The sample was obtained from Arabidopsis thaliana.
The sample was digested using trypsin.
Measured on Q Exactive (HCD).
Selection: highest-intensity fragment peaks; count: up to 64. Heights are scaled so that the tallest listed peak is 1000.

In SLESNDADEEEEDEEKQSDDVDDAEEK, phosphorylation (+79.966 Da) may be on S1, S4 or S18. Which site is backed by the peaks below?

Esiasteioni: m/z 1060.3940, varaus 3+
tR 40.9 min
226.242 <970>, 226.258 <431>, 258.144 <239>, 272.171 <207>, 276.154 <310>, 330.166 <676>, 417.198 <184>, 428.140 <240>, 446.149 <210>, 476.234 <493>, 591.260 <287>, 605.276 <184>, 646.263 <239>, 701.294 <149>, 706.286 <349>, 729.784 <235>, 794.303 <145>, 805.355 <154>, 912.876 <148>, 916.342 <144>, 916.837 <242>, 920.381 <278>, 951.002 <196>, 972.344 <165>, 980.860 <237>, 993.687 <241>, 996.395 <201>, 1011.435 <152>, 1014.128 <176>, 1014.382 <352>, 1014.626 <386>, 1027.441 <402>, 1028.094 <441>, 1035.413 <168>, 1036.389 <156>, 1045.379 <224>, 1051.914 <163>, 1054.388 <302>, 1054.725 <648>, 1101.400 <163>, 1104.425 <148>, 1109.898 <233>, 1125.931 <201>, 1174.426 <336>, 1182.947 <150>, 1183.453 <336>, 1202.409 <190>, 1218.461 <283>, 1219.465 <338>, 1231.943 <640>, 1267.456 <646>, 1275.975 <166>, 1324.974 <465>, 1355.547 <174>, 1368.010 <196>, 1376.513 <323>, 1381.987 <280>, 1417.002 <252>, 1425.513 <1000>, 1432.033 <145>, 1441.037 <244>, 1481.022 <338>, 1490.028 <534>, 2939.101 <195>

The site is S18: SLESNDADEEEEDEEKQS(ph)DDVDDAEEK. What is seen for y20^2 at 1231.943, y21^2 at 1267.456 and y22^2 at 1324.974 fits S18 and does not fit S4. It is S18, and not S1, that fits b3 at 330.166, y21^2 at 1267.456 and y24^2 at 1425.513.

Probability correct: 99%
Assignments: y2-H2O = 258.144, y2 = 276.154, b3 = 330.166, b4 = 417.198, ESND internal = 446.149, y4 = 476.234, y5 = 591.260, b6 = 646.263, y6 = 706.286, y12^2 = 729.784, y13^2 = 794.303, y7 = 805.355, y15^2 = 916.342, b16-NH3^2 = 916.837, y8 = 920.381, y16-NH3^2 = 972.344, y16^2 = 980.860, y25^3 = 993.687, y17-H3PO4^2 = 996.395, y9 = 1035.413, y17-H2O^2 = 1036.389, y17^2 = 1045.379, precursor-H2O^3 = 1054.388, precursor-NH3^3 = 1054.725, y18-NH3^2 = 1101.400, y10-H3PO4 = 1104.425, y18^2 = 1109.898, y19^2 = 1174.426, y20-H3PO4^2 = 1182.947, y20-H3PO4^2+i = 1183.453, y10 = 1202.409, y21-H3PO4^2 = 1218.461, b11 = 1219.465, y20^2 = 1231.943, y21^2 = 1267.456, y22-H3PO4^2 = 1275.975, y22^2 = 1324.974, y24-H3PO4^2 = 1376.513, y23^2 = 1381.987, y24-NH3^2 = 1417.002, y24^2 = 1425.513, y25-H3PO4^2 = 1441.037, y25-H2O^2 = 1481.022, y25^2 = 1490.028